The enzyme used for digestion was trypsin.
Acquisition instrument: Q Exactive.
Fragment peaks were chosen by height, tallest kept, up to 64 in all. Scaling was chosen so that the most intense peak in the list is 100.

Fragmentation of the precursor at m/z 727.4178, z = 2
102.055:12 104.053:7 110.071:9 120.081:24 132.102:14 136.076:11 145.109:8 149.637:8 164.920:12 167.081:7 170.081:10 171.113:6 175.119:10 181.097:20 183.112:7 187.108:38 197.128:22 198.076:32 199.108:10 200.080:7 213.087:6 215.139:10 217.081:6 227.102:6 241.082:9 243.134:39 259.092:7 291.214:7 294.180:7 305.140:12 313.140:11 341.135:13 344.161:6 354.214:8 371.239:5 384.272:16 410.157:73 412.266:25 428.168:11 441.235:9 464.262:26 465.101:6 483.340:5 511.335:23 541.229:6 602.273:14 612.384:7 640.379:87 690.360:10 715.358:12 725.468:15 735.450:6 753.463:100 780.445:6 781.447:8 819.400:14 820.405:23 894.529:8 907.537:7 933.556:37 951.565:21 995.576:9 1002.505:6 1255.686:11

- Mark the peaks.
  132.102 -> y1 | 412.266 -> b3 | 511.335 -> b4 | 640.379 -> b5 | 753.463 -> b6 | 951.565 -> b8 | 243.134 -> y2-H2O | 735.450 -> b6-H2O | 933.556 -> b8-H2O | 384.272 -> a3 | 483.340 -> a4 | 612.384 -> a5 | 725.468 -> a6 | 441.235 -> int. ELPT | 102.055 -> immonium E | 145.109 -> tag ion

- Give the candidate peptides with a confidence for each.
  [iTRAQ4plex]-PGIVELPTLEEL [0.99]

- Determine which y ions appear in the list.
  y1.

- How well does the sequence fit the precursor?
  Calculated m/z: 727.4171; error: +0.9 ppm.

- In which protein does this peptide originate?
  NADH dehydrogenase [ubiquinone] 1 alpha subcomplex subunit 8 (Ndufa8, Q9DCJ5), residues 2 to 13.

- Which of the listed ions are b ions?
  b3, b4, b5, b6 and b8.